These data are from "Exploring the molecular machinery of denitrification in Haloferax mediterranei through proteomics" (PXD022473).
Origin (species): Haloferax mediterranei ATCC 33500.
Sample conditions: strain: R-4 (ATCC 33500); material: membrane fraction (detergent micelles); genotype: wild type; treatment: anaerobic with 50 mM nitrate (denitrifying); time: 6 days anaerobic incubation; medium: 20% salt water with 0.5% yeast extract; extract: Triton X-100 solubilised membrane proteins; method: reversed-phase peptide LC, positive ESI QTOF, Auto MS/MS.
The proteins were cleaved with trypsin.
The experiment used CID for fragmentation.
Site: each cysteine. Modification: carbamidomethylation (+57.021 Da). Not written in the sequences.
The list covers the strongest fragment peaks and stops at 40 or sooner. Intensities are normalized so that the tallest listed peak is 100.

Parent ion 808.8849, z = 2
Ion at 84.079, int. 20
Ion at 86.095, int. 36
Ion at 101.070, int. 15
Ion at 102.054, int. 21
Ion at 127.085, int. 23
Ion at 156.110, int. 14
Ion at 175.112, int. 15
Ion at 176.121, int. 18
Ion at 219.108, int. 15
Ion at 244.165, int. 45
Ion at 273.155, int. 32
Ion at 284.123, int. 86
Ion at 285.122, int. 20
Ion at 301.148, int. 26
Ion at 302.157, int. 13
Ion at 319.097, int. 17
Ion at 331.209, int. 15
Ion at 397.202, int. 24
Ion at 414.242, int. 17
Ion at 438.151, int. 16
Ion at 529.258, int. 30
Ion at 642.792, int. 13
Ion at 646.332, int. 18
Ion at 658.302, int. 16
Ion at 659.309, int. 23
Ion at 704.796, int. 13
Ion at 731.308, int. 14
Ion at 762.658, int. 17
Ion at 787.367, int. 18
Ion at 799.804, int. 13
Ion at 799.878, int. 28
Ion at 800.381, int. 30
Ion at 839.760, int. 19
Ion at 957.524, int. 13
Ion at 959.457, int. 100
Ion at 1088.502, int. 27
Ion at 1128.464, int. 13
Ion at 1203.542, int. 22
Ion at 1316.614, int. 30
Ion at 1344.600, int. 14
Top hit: K[Carbamyl]ELDEPTDEWGVR
Conf.: highly likely, 90%
Molecular formula: C69H105N19O26 | Theoretical neutral mass: 1615.7478 Da | Error: +4.6 ppm | Matched intensity: 58% | Cleavages seen: 6 of 12 | Source protein: Phosphoesterase (hflC, I3R2N0) | Protein positions: 153-165 | Protein's organism: Haloferax mediterranei | Residues the ladder does not order: K1-E2, P6-D8, E9-W10, G11-R13
Assigned peaks: 959.457 [y8] | 284.123 [b2-17] | 86.095 [immonium L/I] | 273.155 [a2] | 529.258 [b4] | 800.381 [parent-17^2] | 1316.614 [y11] | 799.878 [parent-18^2] | 1088.502 [y9] | 301.148 [b2] | 397.202 [b3-17] | 1203.542 [y10] | 102.054 [immonium E] | 646.332 [y5] | 414.242 [b3] | 658.302 [b5] | 331.209 [y3]